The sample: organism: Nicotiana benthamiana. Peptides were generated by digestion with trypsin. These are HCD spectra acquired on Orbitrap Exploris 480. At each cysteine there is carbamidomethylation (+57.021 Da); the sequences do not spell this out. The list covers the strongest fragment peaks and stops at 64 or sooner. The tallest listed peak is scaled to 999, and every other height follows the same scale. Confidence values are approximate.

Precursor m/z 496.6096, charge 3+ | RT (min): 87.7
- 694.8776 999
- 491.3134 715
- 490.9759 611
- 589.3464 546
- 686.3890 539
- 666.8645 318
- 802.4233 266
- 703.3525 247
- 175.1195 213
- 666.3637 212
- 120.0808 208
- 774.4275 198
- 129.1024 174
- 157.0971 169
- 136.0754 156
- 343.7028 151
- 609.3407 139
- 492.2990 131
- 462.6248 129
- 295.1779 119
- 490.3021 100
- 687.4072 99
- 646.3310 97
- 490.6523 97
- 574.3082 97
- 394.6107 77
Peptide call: VGNFRVEPPGLFR, probability 0.99
PTMs: none
Formula: C69H106N20O17
Intensity explained: 66%
Backbone bonds with an ion: 8 of 12
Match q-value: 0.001
Order not shown by the fragments: F4-R5, V6-E7, G10-F12
Ions assigned: y12++ 694.8776; y5 589.3464; y6 686.3890; y11++ iso1 666.8645; b7 802.4233; y1 175.1195; y11++ 666.3637; imm. F 120.0808; a7 774.4275; a2 129.1024; b2 157.0971; y6++ 343.7028; y10++ 609.3407; y4 492.2990; y5++ 295.1779; b5 574.3082